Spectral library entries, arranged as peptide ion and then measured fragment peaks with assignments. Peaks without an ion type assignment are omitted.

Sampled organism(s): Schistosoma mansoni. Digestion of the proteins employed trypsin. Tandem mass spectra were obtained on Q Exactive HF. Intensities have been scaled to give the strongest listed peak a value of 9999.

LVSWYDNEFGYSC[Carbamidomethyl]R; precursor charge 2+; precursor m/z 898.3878
BEGIN PEAKS
136.075|1406 [imm(Y)]
159.091|2302 [imm(W)]
175.119|837 [y1]
185.165|3801 [a2]
213.159|2663 [b2]
246.123|1916 [int. SW-CO]
251.102|809 [int. YS]
274.118|2076 [int. SW]
300.192|590 [b3]
422.182|673 [y3]
585.247|743 [y4]
642.266|3169 [y5]
789.337|4189 [y6]
1032.418|5478 [y8]
1147.442|6835 [y9]
1310.510|9999 [y10]
1583.622|5190 [y12]
END PEAKS
Conf.: 99%